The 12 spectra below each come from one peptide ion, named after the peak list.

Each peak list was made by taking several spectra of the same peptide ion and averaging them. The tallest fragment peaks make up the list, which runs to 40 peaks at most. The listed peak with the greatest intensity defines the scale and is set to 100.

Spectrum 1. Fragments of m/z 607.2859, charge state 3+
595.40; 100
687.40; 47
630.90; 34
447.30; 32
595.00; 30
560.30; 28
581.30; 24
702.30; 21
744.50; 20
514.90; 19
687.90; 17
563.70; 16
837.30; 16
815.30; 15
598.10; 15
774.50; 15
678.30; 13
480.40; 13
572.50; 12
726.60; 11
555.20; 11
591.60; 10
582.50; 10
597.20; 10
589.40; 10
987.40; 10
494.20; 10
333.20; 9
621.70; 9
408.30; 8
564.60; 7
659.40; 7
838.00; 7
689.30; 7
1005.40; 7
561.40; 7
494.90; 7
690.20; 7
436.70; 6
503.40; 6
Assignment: HC[Carbamidomethyl]QEFLGSSDVINWK [near certain, 99%]
Theoretical neutral mass: 1818.8359 Da | Protein: Glycine N-acyltransferase-like protein Keg1 (Keg1, Q9Z2Y0) | Species: Rattus norvegicus
Peak annotations: y2 333.20; b7²⁺ 436.70; y3 447.30; b8²⁺ 480.40; y9²⁺ 503.40; b9-H2O²⁺ 514.90; b4 555.20; y4 560.30; y4+i 561.40; b10²⁺ 581.30; b11²⁺ 630.90; y5 659.40; b12-H2O²⁺ 678.30; b12²⁺ 687.40; b5 702.30; b13²⁺ 744.50; y6 774.50; b6 815.30; b14²⁺ 837.30; y9 1005.40

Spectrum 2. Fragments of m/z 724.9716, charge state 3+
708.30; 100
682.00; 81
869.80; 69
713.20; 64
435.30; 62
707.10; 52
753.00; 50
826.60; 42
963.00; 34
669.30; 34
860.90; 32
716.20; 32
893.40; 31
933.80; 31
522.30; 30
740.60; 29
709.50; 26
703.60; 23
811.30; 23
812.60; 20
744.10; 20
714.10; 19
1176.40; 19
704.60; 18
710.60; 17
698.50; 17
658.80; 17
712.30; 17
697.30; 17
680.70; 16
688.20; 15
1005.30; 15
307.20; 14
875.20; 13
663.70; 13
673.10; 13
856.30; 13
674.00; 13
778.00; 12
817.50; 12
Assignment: M[Oxidation]TPTDDTDPWWAAFSGAC[Carbamidomethyl]K [near certain, 99%]
Theoretical neutral mass: 2171.8928 Da
Peak annotations: y2 307.20; y4 435.30; y5 522.30; y6 669.30; b11-H2O²⁺ 673.10; b11²⁺ 682.00; y12²⁺ 698.50; b12-H2O²⁺ 708.30; y7 or y13-NH3²⁺ 740.60; b13-H2O²⁺ 744.10; b13²⁺ 753.00; y8 811.30; b14-H2O²⁺ 817.50; b14²⁺ 826.60; b15-H2O²⁺ 860.90; b15²⁺ 869.80; b8 893.40; b17²⁺ 933.80; y17²⁺ 963.00; b10 1176.40

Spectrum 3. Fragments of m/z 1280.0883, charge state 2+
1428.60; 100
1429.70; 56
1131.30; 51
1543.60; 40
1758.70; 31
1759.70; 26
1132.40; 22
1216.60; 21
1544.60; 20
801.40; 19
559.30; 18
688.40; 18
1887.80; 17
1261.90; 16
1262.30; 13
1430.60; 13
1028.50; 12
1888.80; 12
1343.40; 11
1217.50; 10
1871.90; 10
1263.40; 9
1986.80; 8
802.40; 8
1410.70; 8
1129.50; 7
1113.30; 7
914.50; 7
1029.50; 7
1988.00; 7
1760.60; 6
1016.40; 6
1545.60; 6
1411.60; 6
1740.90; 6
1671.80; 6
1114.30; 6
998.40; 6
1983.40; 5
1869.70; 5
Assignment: LGSEADVESQDPDSTNLLESEAPR [near certain, 99%]
Theoretical neutral mass: 2558.1620 Da
Peak annotations: y5 559.30; y6 688.40; y7 or b8 801.40; y8 914.50; b10-H2O 998.40; b10 1016.40; y9 1028.50; y9+i 1029.50; b11-H2O 1113.30; y10 1129.50; b11 1131.30; b11+i 1132.40; y11 1216.60; y11+i 1217.50; b13 1343.40; y13-H2O 1410.70; y13 1428.60; y13+i 1429.70; y14 1543.60; y14+i 1544.60; y15 1671.80; y16 or b17 1758.70; y17-H2O 1869.70; b18 1871.90; y17 1887.80; y17+i 1888.80; y18 1986.80; y18+i 1988.00

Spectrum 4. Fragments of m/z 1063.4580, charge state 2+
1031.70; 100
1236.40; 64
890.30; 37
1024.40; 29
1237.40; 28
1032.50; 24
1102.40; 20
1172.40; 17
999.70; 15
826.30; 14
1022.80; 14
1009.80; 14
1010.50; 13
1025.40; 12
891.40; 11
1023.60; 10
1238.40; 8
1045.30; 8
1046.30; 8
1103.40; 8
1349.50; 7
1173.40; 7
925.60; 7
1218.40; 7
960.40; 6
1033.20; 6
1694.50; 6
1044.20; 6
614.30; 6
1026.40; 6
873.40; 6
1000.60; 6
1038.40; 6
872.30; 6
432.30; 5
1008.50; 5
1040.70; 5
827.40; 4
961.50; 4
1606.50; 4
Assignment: M[Oxidation]EKDEQIPDGM[Oxidation]C[Carbamidomethyl]IDVEGK [very likely, 90%]
Theoretical neutral mass: 2124.9014 Da | Protein: Regucalcin (Rgn, Q03336) | Species: Rattus norvegicus
Peak annotations: y4 432.30; b7-H2O 872.30; b7-NH3 873.40; b7 890.30; b7+i 891.40; y16²⁺ 925.60; y9 1024.40; y9+i 1025.40; b9 1102.40; b9+i 1103.40; y11-H2O 1218.40; y11 1236.40; y11+i 1237.40; y12 1349.50; y14 1606.50; b14 1694.50

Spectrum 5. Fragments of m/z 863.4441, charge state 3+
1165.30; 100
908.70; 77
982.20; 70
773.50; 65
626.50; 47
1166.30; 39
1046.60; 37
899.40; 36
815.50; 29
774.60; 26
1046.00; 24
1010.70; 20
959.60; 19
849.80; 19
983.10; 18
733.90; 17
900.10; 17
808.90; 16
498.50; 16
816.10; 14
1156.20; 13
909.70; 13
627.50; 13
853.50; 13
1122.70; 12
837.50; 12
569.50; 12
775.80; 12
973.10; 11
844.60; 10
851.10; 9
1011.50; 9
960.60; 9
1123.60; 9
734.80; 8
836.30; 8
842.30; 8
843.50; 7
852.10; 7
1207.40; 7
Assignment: MKPSTVVGDHGDEIYSVFGAPILR [very likely, 90%]
Theoretical neutral mass: 2587.3105 Da | Protein: Carboxylesterase 1E (Ces1e, Q63108) | Species: Rattus norvegicus
Peak annotations: y4 498.50; y5 569.50; y6 626.50; y6+i 627.50; b14²⁺ 733.90; y7 773.50; y7+i 774.60; b15²⁺ 815.50; y15²⁺ 837.50; b17-H2O²⁺ 899.40; b17²⁺ 908.70; y9 959.60; y9+i 960.60; y18²⁺ or b18-H2O²⁺ 973.10; b18²⁺ 982.20; b19²⁺ 1010.70; b20²⁺ 1046.00; y10 1122.70; y10+i 1123.60; y22-H2O²⁺ 1156.20; y22²⁺ 1165.30

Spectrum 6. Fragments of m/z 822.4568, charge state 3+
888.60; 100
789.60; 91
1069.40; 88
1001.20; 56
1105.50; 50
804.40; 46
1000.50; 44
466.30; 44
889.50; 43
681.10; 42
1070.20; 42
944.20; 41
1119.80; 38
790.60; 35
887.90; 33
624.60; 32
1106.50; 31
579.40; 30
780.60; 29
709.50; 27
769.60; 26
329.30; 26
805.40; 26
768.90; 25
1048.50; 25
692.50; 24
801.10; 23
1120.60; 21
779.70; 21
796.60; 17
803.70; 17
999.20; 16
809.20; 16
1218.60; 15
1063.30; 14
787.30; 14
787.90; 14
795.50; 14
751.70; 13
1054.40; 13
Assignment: KVLQATAHAQAQLGC[Carbamidomethyl]PVIIHPGR [near certain, 99%]
Theoretical neutral mass: 2464.3485 Da | Protein: N-acetyltaurine hydrolase (Pter, Q63530) | Species: Rattus norvegicus
Peak annotations: y3 329.30; y4 466.30; y5 579.40; b12²⁺ 624.60; b13²⁺ 681.10; y6 692.50; y13²⁺ or b14²⁺ 709.50; b15-H2O²⁺ 780.60; b15²⁺ 789.60; y15²⁺ 809.20; b17²⁺ 887.90; y8 888.60; y8+i 889.50; b18²⁺ 944.20; y19²⁺ 999.20; b19²⁺ 1000.50; y9 or b10 1048.50; y20²⁺ 1063.30; b20²⁺ 1069.40; y10 1105.50; y10+i 1106.50; y21²⁺ or b11 1119.80; y11 1218.60

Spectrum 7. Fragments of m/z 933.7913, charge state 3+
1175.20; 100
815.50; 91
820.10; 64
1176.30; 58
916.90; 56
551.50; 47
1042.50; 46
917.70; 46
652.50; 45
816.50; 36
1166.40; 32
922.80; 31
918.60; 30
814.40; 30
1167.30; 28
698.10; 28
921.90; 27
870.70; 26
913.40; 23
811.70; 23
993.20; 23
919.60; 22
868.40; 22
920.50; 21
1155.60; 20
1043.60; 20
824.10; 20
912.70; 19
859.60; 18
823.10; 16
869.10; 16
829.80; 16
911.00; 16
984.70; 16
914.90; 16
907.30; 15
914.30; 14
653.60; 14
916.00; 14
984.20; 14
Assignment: LTVHPTPMSEDC[Carbamidomethyl]LYLNIYTPAHAR [very likely, 90%]
Theoretical neutral mass: 2798.3520 Da | Protein: Pyrethroid hydrolase Ces2a (Ces2a, Q8K3R0) | Species: Rattus norvegicus
Peak annotations: y5 551.50; y6 652.50; y6+i 653.60; y7 815.50; y7+i 816.50; b14²⁺ 823.10; y21³⁺ 829.80; b8-H2O 859.60; b15-H2O²⁺ 870.70; b17-H2O²⁺ 984.20; b17²⁺ 993.20; y9 1042.50; y9+i 1043.60; y10 1155.60; y20²⁺ 1175.20

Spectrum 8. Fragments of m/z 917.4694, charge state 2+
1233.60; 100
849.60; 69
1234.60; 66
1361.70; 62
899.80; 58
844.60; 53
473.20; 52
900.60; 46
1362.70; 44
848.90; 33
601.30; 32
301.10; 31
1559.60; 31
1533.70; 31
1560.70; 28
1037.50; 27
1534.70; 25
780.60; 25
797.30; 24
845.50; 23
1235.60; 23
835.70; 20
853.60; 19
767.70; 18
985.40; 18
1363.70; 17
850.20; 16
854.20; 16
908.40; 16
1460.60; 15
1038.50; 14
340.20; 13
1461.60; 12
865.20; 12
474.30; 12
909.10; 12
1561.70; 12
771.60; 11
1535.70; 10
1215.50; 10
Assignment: HYGDKPVGMGGTFLVQK [near certain, 99%]
Theoretical neutral mass: 1832.9243 Da | Protein: Ester hydrolase C11orf54 homolog (Q5U2Q3) | Species: Rattus norvegicus
Peak annotations: b2 301.10; b3-H2O 340.20; b4 473.20; b4+i 474.30; b5 601.30; y15²⁺ 767.70; b15²⁺ 780.60; b7 797.30; b16²⁺ 844.60; y16²⁺ 848.90; y8 849.60; p-H2O²⁺ 908.40; b9 985.40; y10 1037.50; y10+i 1038.50; y12 1233.60; y12+i 1234.60; y13 1361.70; y13+i 1362.70; b14 1460.60; b14+i 1461.60; y15 1533.70; y15+i 1534.70; b15 1559.60; b15+i 1560.70

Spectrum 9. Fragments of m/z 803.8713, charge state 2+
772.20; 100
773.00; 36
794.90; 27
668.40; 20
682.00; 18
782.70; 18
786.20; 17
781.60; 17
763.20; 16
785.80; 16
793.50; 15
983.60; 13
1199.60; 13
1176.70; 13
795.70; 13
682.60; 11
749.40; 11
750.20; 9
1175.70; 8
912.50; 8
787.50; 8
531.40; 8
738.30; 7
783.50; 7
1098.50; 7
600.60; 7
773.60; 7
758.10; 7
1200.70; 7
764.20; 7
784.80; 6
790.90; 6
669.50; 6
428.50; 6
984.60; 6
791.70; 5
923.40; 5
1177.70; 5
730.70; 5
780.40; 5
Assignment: M[Oxidation]PYTDAMIHEVQR [near certain, 98%]
Theoretical neutral mass: 1605.7279 Da | Protein: Cytochrome P450 2C7 (Cyp2c7, P05179) | Species: Rattus norvegicus
Peak annotations: y4 531.40; y5 668.40; y5+i 669.50; y11²⁺ 682.00; y6 781.60; p-H2O²⁺ 794.90; y7 912.50; y8 983.60; y8+i 984.60; y9 1098.50; y10 1199.60; y10+i 1200.70

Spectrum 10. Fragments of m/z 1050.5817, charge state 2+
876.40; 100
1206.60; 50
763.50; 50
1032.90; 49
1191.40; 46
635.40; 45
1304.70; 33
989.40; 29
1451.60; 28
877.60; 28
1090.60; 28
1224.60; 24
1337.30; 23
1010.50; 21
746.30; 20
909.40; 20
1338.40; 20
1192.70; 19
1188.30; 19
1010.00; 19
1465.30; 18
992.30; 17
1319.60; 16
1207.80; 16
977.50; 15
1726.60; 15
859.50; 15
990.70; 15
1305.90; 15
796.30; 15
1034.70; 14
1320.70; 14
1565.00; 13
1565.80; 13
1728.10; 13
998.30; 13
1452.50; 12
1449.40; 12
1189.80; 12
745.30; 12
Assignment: M[Oxidation]QLFLFLTTILQNFNLK [near certain, 99%]
Theoretical neutral mass: 2099.1489 Da | Protein: Cytochrome P450 2C7 (Cyp2c7, P05179) | Species: Rattus norvegicus
Peak annotations: y5 635.40; y6-H2O 745.30; y6-NH3 746.30; y6 763.50; b6 796.30; y7-NH3 859.50; y7 876.40; y7+i 877.60; b7 909.40; y8 989.40; b8 1010.50; y9 1090.60; y10 1191.40; b10-H2O 1206.60; b10 1224.60; y11 1304.70; b11-H2O 1319.60; y12 1451.60; y12+i 1452.50; y13 1565.00; y13+i 1565.80; b14 1726.60

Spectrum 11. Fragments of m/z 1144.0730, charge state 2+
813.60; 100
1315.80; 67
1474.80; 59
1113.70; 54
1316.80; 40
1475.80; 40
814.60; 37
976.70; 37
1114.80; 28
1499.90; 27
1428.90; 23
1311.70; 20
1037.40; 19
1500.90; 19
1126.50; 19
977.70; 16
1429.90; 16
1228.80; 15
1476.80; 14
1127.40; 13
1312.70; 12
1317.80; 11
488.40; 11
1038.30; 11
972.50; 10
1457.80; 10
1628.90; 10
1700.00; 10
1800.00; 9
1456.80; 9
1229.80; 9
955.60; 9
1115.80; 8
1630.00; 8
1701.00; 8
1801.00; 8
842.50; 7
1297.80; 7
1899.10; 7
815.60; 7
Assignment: LTNQMAEAISDHYPVEVTLR [near certain, 99%]
Theoretical neutral mass: 2286.1314 Da | Protein: Deoxyribonuclease-1 (Dnase1, P21704) | Species: Rattus norvegicus
Peak annotations: y4 488.40; y7 813.60; y7+i 814.60; b8-NH3 842.50; b9-NH3 955.60; b9 972.50; y8 976.70; y8+i 977.70; y18²⁺ 1037.40; y9 1113.70; y9+i 1114.80; y10 1228.80; y10+i 1229.80; y11-H2O 1297.80; b12 1311.70; b12+i 1312.70; y11 1315.80; y11+i 1316.80; y12 1428.90; y12+i 1429.90; b13-H2O 1456.80; b13-NH3 1457.80; b13 1474.80; b13+i 1475.80; y13 1499.90; y13+i 1500.90; y14 1628.90; y14+i 1630.00; y15 1700.00; y15+i 1701.00; b16 1800.00; b16+i 1801.00; b17 1899.10

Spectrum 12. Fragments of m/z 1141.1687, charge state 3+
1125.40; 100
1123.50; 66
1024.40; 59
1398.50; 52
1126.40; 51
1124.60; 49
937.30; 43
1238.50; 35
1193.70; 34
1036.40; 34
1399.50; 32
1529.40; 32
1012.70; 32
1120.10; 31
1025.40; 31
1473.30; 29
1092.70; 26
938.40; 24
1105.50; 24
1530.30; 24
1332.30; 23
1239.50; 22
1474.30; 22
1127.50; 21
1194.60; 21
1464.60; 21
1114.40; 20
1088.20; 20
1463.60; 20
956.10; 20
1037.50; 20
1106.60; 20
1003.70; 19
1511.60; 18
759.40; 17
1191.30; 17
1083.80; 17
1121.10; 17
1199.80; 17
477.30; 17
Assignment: LHNPPTVNYSPNEGQM[Oxidation]DLC[Carbamidomethyl]ITSGC[Carbamidomethyl]QDGLC[Carbamidomethyl]K [very likely, 90%]
Theoretical neutral mass: 3420.4843 Da | Protein: Kynurenine/alpha-aminoadipate aminotransferase, mitochondrial (Aadat, Q64602) | Species: Rattus norvegicus
Peak annotations: y4 477.30; b7 759.40; y8 937.30; y8+i 938.40; b17²⁺ 956.10; b18²⁺ 1012.70; y9 1024.40; y9+i 1025.40; b9 1036.40; b9+i 1037.50; b10-H2O 1105.50; b10-H2O+i 1106.60; b10 1123.50; b10+i 1124.60; y10 1125.40; y10+i 1126.40; y21²⁺ 1193.70; b21²⁺ 1199.80; y11 1238.50; y11+i 1239.50; y23²⁺ 1332.30; y12 1398.50; y12+i 1399.50; b13 1463.60; b26-NH3²⁺ or b26-H2O²⁺ 1464.60; b26²⁺ 1473.30; y13 1511.60; y27²⁺ 1529.40

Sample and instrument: The specimen is from Rattus norvegicus. The method of fragmentation was CID. Fragment m/z values are accurate only to about 0.5.